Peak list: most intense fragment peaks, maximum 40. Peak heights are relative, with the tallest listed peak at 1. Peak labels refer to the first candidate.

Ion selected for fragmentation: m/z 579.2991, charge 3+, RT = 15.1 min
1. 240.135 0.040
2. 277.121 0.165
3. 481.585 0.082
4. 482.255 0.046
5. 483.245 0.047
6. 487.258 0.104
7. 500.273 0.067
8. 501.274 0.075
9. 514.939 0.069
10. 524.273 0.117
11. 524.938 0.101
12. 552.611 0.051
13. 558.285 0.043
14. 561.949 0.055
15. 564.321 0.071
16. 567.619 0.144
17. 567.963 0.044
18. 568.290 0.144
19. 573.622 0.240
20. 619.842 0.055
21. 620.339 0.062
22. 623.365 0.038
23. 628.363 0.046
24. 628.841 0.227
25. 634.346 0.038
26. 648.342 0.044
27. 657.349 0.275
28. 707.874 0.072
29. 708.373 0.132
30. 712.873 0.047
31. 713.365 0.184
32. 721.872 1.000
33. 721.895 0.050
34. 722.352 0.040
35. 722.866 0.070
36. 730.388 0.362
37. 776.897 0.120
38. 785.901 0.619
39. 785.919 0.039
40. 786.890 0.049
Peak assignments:
b4 500.273
b5 +K 628.363
b9++ 564.321
b10++ +E 628.841
b11++ +G 657.349
b12++ +E 721.872
b13++ +Q 785.901
y2-NH3 277.121
b2-H2O 240.135
b4-H2O 482.255
b4-NH3 483.245
b10-H2O++ 619.842
b10-NH3++ 620.339
b11-H2O++ 648.342
b12-H2O++ 712.873
b12-NH3++ 713.365
b13-H2O++ 776.897
prec-NH3+++ 573.622
Rank 1: KEIEKKLEEEGEQF, probability 99%
Modifications: none
Elemental formula: C76H122N18O28
Explained intensity: 64%
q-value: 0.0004
From protein: Sterol carrier protein 2 (Scp2, P32020)
Protein positions: 438-451
Taxon: Mus musculus

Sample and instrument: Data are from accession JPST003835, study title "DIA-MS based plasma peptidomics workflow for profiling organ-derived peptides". The specimen is from Mus musculus. Conditions of this sample: material: liver; extract: endogenous peptide extract. The analysis was done without digesting the sample with a protease. The data come from timsTOF HT.